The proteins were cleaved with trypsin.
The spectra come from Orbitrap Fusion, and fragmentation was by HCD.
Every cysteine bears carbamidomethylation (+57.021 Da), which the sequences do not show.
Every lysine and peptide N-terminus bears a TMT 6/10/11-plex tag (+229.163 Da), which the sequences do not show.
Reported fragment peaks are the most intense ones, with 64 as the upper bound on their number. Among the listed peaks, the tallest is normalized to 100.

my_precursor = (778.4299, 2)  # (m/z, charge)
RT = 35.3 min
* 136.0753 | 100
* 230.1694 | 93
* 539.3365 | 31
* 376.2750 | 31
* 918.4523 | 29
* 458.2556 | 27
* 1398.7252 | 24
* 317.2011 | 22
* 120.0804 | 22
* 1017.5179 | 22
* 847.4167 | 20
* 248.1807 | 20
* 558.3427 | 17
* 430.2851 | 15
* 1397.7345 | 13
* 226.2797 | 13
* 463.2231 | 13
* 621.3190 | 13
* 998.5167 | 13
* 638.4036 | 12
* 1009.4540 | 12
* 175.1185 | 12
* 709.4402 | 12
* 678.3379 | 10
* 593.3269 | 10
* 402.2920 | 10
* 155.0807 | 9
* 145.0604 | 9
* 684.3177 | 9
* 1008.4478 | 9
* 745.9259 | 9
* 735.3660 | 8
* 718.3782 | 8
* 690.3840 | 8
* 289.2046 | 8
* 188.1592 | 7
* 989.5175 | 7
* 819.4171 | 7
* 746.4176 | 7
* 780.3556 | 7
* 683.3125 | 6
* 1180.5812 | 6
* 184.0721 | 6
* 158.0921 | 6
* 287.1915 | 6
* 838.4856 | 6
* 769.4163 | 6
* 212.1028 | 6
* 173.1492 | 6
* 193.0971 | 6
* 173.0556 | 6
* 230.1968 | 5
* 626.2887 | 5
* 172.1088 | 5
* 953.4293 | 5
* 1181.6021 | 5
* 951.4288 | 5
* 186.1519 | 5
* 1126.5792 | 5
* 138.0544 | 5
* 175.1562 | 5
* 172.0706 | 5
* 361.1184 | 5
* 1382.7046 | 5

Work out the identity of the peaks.
Imm-Y (136.0753) | tag ion (230.1694) | y2+ (539.3365) | y1+ (376.2750) | b6+ (918.4523) | b1+ (317.2011) | b7+ (1017.5179) | b5+ (847.4167) | b3+ (558.3427) | b2+ (430.2851) | y6+ (998.5167) | y3+ (638.4036) | y4+ (709.4402) | a2+ (402.2920) | b4+ (718.3782) | a1+ (289.2046) | a5+ (819.4171) | b8+ (1180.5812) | y5+ (838.4856) | prec-H2O++ (769.4163) | y7+ (1126.5792) | int CEA (361.1184)

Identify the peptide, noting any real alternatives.
1. SLQCEAVYK (confidence 99%)

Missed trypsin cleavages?
No missed sites.

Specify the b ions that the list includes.
b1, b2, b3, b4, b5, b6, b7 and b8.

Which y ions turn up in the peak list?
y1, y2, y3, y4, y5, y6 and y7.